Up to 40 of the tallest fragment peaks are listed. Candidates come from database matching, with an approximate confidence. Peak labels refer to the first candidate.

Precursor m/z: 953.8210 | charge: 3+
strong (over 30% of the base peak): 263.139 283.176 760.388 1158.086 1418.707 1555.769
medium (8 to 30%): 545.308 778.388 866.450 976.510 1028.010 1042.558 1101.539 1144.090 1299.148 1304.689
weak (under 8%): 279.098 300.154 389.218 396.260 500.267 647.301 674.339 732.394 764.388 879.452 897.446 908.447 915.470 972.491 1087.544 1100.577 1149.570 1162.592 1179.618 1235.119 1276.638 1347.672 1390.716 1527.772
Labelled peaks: 263.139 = y2 | 279.098 = b2 | 283.176 = internal PGK | 389.218 = internal PYK | 396.260 = internal LPGK | 545.308 = y5 | 647.301 = internal PYKEE | 674.339 = b11^2 | 760.388 = internal PYKEEL | 778.388 = b13^2 | 908.447 = b15^2 | 972.491 = b16^2 | 976.510 = b8 | 1028.010 = b17-H2O^2 | 1101.539 = b18^2 | 1149.570 = b19-NH3^2 | 1158.086 = b19^2 | 1162.592 = b9 | 1235.119 = b21^2 | 1276.638 = b10 | 1304.689 = y11 | 1347.672 = b11 | 1390.716 = a12 | 1418.707 = b12 | 1527.772 = a13 | 1555.769 = b13
Putative IDs:
- DYIVRSLEWNAAHPYKEELPGKPF	0.99
Mods: none
Formula: C134H195N33O37
Calculated monoisotopic mass: 2858.4392 Da
Matched intensity: 81%
Bond coverage: 13 of 23
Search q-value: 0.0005
Protein match: Pupal cuticle protein Edg-78E (HERILL_LOCUS13155, A0A7R8V147)
Location: 107-130
Observed mass: 2858.441 Da
Residues whose order the peaks leave open: D1-Y2, I3-E8, P14-Y15, P20-G21, P23-F24

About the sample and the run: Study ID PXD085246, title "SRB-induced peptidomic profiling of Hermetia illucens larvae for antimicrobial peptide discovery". The sample is from Hermetia illucens. Experimental condition: material: whole larvae; time: fifth-instar larvae, 24 h after challenge; treatment: untreated control; extract: 8 M urea lysate, ultrafiltration filtrate (peptides). The peptides were measured without protease digestion. Tandem mass spectra were obtained on Q Exactive HF-X by means of HCD fragmentation.